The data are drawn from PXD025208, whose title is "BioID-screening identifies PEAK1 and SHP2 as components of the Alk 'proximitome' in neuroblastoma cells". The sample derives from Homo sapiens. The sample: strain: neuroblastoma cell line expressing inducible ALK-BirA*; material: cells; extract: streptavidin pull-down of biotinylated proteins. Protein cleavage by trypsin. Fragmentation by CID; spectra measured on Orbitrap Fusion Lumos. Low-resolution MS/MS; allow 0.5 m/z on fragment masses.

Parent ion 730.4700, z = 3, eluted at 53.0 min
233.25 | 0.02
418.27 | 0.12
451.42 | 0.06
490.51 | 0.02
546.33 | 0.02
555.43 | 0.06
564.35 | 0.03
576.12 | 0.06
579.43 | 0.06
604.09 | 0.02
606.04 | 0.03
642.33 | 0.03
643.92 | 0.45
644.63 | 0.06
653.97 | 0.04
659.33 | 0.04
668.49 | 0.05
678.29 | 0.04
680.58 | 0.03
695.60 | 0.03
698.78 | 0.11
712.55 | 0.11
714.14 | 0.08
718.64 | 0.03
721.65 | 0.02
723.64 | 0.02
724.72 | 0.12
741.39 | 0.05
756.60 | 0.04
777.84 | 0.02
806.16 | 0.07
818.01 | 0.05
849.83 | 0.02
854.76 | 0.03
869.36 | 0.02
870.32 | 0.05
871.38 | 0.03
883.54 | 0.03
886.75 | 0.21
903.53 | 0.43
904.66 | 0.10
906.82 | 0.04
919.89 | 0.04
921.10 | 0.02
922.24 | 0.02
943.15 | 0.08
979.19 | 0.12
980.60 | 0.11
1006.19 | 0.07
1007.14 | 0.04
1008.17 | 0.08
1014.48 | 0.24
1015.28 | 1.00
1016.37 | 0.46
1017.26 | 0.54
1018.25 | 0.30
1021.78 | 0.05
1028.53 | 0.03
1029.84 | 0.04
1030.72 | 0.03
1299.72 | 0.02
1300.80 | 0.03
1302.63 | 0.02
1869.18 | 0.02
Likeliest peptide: (tmtpro)-LHSVLK(tmtpro)PQVQK(tmtpro) 0.99
Modified residues: a TMTpro tag on the N-terminus, a TMTpro tag on K6 and a TMTpro tag on K11
Calculated mass: 2188.3877 Da
Error: +0.2 ppm
Matched intensity: 31%
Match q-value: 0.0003
Taxon: Homo sapiens
Ions assigned: 418.27 [b1] | 451.42 [y1] | 555.43 [b2] | 579.43 [y2] | 642.33 [b3] | 643.92 [b6^2] | 668.49 [y6^2] | 724.72 [parent-H2O^3] | 741.39 [b4] | 756.60 [b8^2] | 806.16 [b9^2] | 818.01 [y9^2] | 870.32 [b10^2] | 886.75 [y10^2] | 903.53 [y5] | 904.66 [y5 isotope]